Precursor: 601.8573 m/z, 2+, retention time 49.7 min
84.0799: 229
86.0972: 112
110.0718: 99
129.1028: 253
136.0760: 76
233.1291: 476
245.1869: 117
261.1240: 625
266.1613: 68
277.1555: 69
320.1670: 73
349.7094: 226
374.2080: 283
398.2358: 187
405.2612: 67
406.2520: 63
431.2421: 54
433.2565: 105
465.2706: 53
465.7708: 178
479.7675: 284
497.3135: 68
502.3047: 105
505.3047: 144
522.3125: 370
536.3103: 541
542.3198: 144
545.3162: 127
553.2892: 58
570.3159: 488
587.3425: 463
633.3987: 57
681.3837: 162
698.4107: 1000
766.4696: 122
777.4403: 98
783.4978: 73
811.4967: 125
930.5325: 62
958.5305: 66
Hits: {"RYLHKPYLI": "near certain"}
Chemical formula: C59H91N15O12 | Error: +2.4 ppm | Matched intensity: 73% | Cleavages seen: 6 of 8 | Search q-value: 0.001 | Protein match: Tubulin monoglutamylase TTLL4 (TTLL4, Q14679) | Position in protein: 750-758 | Precursor neutral mass: 1201.700 Da
Explained peaks:
245.1869  y2+
505.3047  y4+
633.3987  y5+
433.2565  b3+
570.3159  b4+
698.4107  b5+
349.7094  b5++
398.2358  b6++
958.5305  b7+
479.7675  b7++
536.3103  b8++
553.2892  b4-NH3+
681.3837  b5-NH3+
405.2612  a3+
542.3198  a4+
930.5325  a7+
233.1291  PY-CO internal
261.1240  PY internal
266.1613  HK internal
277.1555  YL internal
374.2080  PYL internal
502.3047  KPYL internal
84.0799  immonium K-NH3
86.0972  immonium L/I
110.0718  immonium H
136.0760  immonium Y

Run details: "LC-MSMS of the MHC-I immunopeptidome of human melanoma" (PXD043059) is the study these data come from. Sampled organism(s): Homo sapiens. Experimental condition: extract: MHC class I immunoprecipitated peptides. There was no protease digestion in this experiment. Mass spectrometer used: orbitrap.